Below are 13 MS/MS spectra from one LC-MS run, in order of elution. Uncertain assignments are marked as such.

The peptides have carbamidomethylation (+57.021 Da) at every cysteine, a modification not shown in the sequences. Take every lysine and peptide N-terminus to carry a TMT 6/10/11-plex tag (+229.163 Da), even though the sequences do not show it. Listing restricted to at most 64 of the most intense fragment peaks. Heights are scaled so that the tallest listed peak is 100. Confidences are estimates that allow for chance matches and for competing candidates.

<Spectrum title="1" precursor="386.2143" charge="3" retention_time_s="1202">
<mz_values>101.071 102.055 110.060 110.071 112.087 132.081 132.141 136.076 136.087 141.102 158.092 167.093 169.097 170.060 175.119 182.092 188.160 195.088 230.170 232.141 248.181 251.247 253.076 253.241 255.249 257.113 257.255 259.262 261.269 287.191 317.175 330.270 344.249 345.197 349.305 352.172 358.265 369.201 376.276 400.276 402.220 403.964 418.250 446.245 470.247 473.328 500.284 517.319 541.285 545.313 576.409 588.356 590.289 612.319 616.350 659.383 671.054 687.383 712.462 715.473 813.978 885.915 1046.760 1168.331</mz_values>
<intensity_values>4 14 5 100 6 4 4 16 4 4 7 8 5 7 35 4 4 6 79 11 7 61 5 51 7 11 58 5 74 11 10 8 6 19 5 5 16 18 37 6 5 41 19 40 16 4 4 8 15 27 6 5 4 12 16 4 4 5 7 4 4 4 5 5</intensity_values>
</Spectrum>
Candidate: DTVAATHGR [very high, 99%]
Theoretical neutral mass: 1155.6199 Da | Protein match: protein-tyrosine-phosphatase (MGAL_10B063198, A0A8B6H169) | Residues whose order the peaks leave open: none
Peak identities:
immonium H: 110.071
immonium R-NH3: 112.087
y_1-NH3: 158.092
y_1: 175.119
intact tag: 230.170
y_2: 232.141
b_1: 345.197
y_3-NH3: 352.172
y_3: 369.201
a_2: 418.250
b_2: 446.245
y_4: 470.247
a_3: 517.319
y_5: 541.285
b_3: 545.313
a_4: 588.356
y_6: 612.319
b_4: 616.350
b_5: 687.383

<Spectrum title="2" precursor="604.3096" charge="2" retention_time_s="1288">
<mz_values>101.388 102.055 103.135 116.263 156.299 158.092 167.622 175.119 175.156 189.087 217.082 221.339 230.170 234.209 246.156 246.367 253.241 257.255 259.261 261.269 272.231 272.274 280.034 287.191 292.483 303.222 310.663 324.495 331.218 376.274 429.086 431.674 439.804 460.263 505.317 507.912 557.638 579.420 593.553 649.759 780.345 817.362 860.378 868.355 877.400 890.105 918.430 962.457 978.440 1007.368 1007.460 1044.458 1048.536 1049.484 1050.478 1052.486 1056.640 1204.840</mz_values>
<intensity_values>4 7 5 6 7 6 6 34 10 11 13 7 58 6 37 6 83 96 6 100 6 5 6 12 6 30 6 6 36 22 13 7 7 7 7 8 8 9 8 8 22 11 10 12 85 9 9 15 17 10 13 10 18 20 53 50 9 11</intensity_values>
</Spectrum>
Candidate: none found

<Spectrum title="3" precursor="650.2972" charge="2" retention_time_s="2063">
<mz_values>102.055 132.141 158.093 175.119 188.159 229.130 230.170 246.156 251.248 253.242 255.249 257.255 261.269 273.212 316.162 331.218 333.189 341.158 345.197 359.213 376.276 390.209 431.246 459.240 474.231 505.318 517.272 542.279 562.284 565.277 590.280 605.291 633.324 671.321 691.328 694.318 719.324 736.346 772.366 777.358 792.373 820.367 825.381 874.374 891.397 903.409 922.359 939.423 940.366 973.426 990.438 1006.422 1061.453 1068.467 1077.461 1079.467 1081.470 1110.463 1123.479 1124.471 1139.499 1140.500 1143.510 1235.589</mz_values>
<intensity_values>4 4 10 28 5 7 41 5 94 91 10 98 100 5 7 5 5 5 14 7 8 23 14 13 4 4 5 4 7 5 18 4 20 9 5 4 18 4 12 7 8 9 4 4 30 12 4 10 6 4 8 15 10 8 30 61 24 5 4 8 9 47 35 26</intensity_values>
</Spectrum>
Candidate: DNMETM[Oxidation]SAR [high, 85%]
Theoretical neutral mass: 1298.5798 Da | Protein match: Uncharacterized protein (MGAL_10B077567, A0A8B6HIW0) | Residues whose order the peaks leave open: none
Peak identities:
immonium E: 102.055
y_1-NH3: 158.093
y_1: 175.119
y_2-NH3: 229.130
intact tag: 230.170
y_2: 246.156
y_3-NH3: 316.162
y_3: 333.189
b_1: 345.197
a_2: 431.246
b_2: 459.240
y_5-CH4SO: 517.272
a_3: 562.284
b_3: 590.280
a_4: 691.328
b_4: 719.324
y_7-CH4SO: 777.358
a_5: 792.373
b_5: 820.367
y_8-CH4SO: 891.397
b_6-CH4SO: 903.409
b_7-CH4SO: 990.438

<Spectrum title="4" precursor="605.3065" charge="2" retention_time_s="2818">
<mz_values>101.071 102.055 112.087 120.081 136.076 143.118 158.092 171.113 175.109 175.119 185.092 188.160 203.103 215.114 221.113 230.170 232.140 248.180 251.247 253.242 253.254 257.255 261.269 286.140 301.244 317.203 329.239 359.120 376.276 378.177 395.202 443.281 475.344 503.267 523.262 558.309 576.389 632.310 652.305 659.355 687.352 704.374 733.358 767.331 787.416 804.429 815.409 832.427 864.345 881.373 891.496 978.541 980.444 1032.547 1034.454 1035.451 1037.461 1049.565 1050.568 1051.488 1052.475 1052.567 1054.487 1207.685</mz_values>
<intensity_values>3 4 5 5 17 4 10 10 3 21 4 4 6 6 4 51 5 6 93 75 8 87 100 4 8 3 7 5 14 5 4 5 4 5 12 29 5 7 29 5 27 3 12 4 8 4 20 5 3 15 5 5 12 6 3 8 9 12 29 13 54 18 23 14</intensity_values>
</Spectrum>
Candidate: VNDEQYGR [very high, 99%]
Theoretical neutral mass: 1208.5989 Da | Protein match: Coatomer subunit delta (MGAL_10B042941, A0A8B6E248) | Residues whose order the peaks leave open: none
Peak identities:
immonium Q: 101.071
immonium E: 102.055
immonium R-NH3: 112.087
immonium Y: 136.076
y_1-NH3: 158.092
y_1: 175.119
y_2-NH3: 215.114
intact tag: 230.170
y_2: 232.140
a_1: 301.244
b_1: 329.239
internal NDE: 359.120
y_3-NH3: 378.177
y_3: 395.202
b_2: 443.281
y_4: 523.262
b_3: 558.309
y_5: 652.305
a_4: 659.355
b_4: 687.352
y_6: 767.331
a_5: 787.416
b_5: 815.409
y_7-NH3: 864.345
y_7: 881.373

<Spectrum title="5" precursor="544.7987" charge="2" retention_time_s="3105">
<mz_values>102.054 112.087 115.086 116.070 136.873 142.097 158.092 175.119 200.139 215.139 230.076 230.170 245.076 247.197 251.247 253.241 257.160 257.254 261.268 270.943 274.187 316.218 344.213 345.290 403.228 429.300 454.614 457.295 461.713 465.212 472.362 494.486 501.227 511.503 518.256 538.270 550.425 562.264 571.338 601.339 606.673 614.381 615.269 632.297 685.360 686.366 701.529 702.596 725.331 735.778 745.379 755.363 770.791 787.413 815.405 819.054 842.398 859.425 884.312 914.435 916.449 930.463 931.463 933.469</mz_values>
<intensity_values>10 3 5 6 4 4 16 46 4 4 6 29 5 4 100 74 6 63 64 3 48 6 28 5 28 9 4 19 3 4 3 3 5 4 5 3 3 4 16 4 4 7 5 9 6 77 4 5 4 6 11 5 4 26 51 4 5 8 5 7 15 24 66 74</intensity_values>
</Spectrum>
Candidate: NINDEVR [very high, 99%]
Theoretical neutral mass: 1087.5825 Da | Protein match: Rootletin (MGAL_10B030738, A0A8B6DTX0) | Residues whose order the peaks leave open: none
Peak identities:
immonium E: 102.054
immonium R-NH3: 112.087
y_1-NH3: 158.092
y_1: 175.119
intact tag: 230.170
y_2-NH3: 257.160
y_2: 274.187
a_1: 316.218
b_1: 344.213
y_3: 403.228
a_2: 429.300
b_2: 457.295
y_4-NH3: 501.227
y_4: 518.256
b_3: 571.338
y_5-NH3: 615.269
y_5: 632.297
b_4: 686.366
y_6: 745.379
a_5: 787.413
b_5: 815.405

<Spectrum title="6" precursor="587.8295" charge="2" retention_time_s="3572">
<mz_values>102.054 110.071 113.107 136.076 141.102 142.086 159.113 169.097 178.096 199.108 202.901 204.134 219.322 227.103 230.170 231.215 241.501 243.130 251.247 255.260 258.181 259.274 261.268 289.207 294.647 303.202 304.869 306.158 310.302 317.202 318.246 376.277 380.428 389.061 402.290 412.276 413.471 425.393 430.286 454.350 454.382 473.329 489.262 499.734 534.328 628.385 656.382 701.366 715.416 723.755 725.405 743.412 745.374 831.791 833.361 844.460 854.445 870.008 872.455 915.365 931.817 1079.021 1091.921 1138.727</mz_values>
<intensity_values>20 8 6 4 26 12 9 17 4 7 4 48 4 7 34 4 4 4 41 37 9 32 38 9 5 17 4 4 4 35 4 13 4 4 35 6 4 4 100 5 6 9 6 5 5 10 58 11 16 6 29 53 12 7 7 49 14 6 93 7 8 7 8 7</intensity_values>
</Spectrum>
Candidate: no confident match

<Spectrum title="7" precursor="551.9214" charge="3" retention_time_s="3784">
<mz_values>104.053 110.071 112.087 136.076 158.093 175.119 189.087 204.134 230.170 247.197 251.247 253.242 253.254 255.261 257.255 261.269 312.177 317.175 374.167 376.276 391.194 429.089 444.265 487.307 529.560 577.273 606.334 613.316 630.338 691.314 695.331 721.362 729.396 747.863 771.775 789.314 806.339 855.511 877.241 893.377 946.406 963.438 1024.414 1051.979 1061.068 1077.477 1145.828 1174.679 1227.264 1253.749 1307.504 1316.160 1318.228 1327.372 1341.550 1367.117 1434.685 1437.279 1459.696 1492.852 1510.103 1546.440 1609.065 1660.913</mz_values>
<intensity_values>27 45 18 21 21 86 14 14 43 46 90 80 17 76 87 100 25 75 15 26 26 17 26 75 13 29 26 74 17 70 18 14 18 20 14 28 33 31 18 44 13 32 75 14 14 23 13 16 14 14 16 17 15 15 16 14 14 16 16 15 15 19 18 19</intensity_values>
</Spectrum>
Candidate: REDMSDNWSER [very high, 99%]
Theoretical neutral mass: 1652.7416 Da | Protein match: Spectrin beta chain (MGAL_10B079156, A0A8B6DFL6) | Residues whose order the peaks leave open: R1-D3, S9-E10
Peak identities:
immonium M: 104.053
immonium R-NH3: 112.087
y_1-NH3: 158.093
y_1: 175.119
intact tag: 230.170
y_3-NH3: 374.167
y_3: 391.194
y_4: 577.273
b_3-NH3: 613.316
b_3: 630.338
y_5: 691.314
y_6-NH3: 789.314
y_6: 806.339
y_7: 893.377
b_6-NH3: 946.406
b_6: 963.438
y_8: 1024.414
b_7: 1077.477

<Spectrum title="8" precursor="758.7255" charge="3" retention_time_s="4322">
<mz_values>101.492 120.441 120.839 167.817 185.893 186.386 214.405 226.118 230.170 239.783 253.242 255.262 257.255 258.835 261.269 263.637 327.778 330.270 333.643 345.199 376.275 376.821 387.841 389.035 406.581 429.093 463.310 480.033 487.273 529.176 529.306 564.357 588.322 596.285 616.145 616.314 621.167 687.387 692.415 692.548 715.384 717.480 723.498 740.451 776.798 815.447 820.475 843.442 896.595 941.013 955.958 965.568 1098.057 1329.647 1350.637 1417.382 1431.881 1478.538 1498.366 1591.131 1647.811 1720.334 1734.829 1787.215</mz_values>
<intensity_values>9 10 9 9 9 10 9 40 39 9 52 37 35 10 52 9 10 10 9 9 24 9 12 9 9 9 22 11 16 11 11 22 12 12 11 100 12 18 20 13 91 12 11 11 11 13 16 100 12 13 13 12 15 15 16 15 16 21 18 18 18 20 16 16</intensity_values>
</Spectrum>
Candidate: DAAEVQPQQEEQQTSK [very high, 99%]
Theoretical neutral mass: 2273.1541 Da | Protein match: NIPSNAP domain-containing protein (MGAL_10B027166, A0A8B6F5N9) | Residues whose order the peaks leave open: P7-E11
Peak identities:
intact tag: 230.170
b_1: 345.199
y_1: 376.275
y_2: 463.310
b_3: 487.273
y_3: 564.357
a_4: 588.322
b_4: 616.314
a_5: 687.387
y_4: 692.415
b_5: 715.384
a_6: 815.447
y_5: 820.475
b_6: 843.442

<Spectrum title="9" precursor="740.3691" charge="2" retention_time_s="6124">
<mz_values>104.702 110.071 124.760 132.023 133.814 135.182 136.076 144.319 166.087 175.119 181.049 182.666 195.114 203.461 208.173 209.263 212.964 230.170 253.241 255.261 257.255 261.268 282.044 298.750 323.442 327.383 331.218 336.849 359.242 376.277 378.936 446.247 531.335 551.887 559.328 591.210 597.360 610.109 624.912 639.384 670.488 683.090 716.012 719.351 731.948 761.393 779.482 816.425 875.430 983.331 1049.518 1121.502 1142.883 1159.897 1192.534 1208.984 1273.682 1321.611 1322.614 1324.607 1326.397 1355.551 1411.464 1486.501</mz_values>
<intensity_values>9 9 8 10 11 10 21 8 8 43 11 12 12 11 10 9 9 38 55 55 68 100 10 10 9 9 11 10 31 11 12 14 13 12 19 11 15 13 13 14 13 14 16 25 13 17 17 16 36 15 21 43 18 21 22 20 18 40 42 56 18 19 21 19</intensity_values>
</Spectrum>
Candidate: ESLSDNMDAIR [moderate, 75%]
Peak identities:
y_1: 175.119
intact tag: 230.170
a_1: 331.218
y_3: 359.242
b_2: 446.247
a_3: 531.335
b_3: 559.328
y_6: 719.351
b_5: 761.393
b_6: 875.430
b_8: 1121.502
b_9: 1192.534

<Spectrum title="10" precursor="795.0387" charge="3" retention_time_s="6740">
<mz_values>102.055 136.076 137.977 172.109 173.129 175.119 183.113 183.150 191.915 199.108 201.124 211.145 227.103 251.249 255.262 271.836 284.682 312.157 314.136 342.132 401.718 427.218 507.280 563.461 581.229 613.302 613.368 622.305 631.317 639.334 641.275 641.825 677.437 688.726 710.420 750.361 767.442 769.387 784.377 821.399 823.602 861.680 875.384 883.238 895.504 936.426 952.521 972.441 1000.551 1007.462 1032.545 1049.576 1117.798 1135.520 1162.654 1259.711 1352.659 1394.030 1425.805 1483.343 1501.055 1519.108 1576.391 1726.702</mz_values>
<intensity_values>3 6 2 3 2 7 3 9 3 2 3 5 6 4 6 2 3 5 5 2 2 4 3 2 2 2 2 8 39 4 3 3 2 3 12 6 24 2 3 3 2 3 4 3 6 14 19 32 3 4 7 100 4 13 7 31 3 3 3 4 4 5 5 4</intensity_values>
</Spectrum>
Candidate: unknown

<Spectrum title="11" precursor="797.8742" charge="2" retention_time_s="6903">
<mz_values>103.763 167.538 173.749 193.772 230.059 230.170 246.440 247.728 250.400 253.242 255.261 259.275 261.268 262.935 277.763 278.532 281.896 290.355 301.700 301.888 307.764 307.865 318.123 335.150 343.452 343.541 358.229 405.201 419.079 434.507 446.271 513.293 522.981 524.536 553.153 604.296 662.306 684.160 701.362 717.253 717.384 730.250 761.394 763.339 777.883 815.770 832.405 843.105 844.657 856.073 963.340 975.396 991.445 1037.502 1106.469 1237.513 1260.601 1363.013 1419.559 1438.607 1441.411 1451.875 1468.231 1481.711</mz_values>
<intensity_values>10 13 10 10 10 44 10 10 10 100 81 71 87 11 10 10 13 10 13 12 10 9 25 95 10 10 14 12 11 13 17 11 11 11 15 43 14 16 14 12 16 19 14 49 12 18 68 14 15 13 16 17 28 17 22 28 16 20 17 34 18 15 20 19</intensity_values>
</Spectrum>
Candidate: QMDIDLAEDCR [very high, 99%]
Theoretical neutral mass: 1593.7330 Da | Protein match: Amine oxidase domain-containing protein (MGAL_10B084711, A0A8B6G0H6) | Residues whose order the peaks leave open: L6-D9, C10-R11
Peak identities:
intact tag: 230.170
y_2-NH3: 318.123
y_2: 335.150
b_1: 358.229
b_3: 604.296
b_4: 717.384
y_6: 763.339
b_5: 832.405
y_8: 991.445
y_9: 1106.469
y_10: 1237.513
b_9: 1260.601

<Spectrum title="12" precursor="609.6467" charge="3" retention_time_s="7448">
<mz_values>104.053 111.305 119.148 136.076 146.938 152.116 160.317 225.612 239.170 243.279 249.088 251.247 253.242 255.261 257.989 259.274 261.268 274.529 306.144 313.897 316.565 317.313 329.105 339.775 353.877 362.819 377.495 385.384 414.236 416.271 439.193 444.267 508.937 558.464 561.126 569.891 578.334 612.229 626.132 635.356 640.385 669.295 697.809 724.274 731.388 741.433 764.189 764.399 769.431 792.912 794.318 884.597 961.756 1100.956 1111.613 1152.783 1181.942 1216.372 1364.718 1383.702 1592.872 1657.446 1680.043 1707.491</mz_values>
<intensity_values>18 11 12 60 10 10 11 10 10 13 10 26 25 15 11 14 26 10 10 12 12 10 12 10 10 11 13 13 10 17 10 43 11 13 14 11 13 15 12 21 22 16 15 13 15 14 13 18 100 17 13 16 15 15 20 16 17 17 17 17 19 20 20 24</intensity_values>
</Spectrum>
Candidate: DVPVEYMEGDSK [very high, 99%]
Theoretical neutral mass: 1825.9174 Da | Protein match: Protein TBATA (MGAL_10B048686, A0A8B6BVV3) | Residues whose order the peaks leave open: D1-V2, P3-V4, Y6-M7, D10-K12
Peak identities:
immonium M: 104.053
immonium Y: 136.076
a_2: 416.271
b_2: 444.267
y_3: 578.334
y_4: 635.356
b_4: 640.385
a_5: 741.433
y_5: 764.399
b_5: 769.431

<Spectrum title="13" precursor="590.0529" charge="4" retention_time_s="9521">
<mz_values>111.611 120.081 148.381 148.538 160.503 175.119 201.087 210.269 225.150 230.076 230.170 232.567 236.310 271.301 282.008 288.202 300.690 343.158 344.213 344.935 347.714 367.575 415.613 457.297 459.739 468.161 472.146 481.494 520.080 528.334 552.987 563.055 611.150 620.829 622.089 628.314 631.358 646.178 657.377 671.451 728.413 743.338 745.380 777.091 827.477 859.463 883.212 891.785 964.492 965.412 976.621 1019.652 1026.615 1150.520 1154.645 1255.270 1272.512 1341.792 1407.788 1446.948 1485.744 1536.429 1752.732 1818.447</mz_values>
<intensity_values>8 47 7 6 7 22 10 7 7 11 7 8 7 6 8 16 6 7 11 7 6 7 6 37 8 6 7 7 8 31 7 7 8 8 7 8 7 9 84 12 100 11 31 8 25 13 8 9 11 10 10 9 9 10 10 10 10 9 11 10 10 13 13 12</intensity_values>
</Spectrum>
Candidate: NIAEAVINDADELDAEGGRR [high, 90%]
Theoretical neutral mass: 2356.1822 Da | Protein match: Rootletin (MGAL_10B030738, A0A8B6DTX0) | Residues whose order the peaks leave open: I7-R19
Peak identities:
y_1: 175.119
intact tag: 230.170
internal IND: 343.158
b_1: 344.213
b_2: 457.297
b_3: 528.334
y_6-NH3: 628.314
b_4: 657.377
b_5: 728.413
y_7-NH3: 743.338
b_6: 827.477

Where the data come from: The sample under study is from Mytilus galloprovincialis. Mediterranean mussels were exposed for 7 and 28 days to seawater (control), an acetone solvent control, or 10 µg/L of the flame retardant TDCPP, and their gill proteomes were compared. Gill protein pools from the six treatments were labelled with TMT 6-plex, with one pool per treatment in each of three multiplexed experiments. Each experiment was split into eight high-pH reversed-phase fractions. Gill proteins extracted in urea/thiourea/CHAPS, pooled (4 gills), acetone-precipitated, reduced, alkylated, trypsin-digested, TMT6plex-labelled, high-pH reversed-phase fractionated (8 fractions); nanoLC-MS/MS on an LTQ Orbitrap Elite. Sample conditions: run type: fraction series; material: gills; mixed conditions: control, solvent control (acetone) and TDCPP 10 µg/L at 7 and 28 days; extract: high pH reversed-phase peptide fraction; fraction: fraction 1. Digest: trypsin. Spectrometer: LTQ Orbitrap Elite.